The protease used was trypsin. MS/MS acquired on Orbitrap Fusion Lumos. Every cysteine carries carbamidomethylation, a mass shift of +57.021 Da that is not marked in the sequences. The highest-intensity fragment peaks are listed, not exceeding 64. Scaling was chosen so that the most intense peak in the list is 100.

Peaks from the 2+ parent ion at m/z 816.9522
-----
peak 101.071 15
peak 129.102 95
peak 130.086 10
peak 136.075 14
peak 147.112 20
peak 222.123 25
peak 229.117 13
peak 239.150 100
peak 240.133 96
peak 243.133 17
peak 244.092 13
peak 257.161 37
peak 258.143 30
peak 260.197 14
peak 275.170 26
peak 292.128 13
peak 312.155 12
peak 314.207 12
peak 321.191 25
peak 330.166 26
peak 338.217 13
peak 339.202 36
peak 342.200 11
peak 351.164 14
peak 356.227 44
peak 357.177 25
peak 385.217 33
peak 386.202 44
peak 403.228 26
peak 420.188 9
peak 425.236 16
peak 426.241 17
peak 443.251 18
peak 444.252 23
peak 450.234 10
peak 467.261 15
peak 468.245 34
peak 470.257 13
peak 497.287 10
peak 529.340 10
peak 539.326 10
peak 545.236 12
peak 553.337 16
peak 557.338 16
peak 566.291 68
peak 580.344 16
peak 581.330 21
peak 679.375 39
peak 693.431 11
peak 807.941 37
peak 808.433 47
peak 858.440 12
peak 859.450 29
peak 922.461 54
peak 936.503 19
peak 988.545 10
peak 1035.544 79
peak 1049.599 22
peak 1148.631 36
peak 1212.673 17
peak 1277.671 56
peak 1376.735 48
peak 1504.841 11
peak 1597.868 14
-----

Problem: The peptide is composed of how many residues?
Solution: 13 residues in total.

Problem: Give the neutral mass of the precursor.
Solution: (m/z − 1.00728) × 2 = 1631.890 Da.

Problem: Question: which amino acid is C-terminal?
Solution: Residue: lysine (K).

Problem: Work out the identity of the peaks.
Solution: y1 +K (147.112); y2 +Q (275.170); y3 +Q (403.228); y4 +Y (566.291); y5 +L (679.375); y7 +NE (922.461); y8 +L (1035.544); y9 +I (1148.631); y10 +E (1277.671); y11 +V (1376.735); y12 +K (1504.841); b2 +QK (257.161); b3 +V (356.227); y1-H2O (129.102); y1-NH3 (130.086); y2-NH3 (258.143); y3-H2O (385.217); y3-NH3 (386.202); b2-H2O (239.150); b2-NH3 (240.133); b3-H2O (338.217); b3-NH3 (339.202); b4-H2O (467.261); b4-NH3 (468.245); b5-H2O (580.344); b5-NH3 (581.330); b6-H2O (693.431); b8-H2O (936.503); b9-H2O (1049.599); a1 (101.071); p-H2O++ (807.941); int VE (229.117); int EI (243.133); int NE (244.092); int YQ (292.128); int VEI (342.200); int LNE (357.177); int YQQ (420.188); int EILN (470.257); Y immonium (136.075)

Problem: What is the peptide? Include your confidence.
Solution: QKVEILNELYQQK
Posterior probability: 0.99

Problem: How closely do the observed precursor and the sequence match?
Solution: Theoretical m/z = 816.9514, thus error = +1.0 ppm.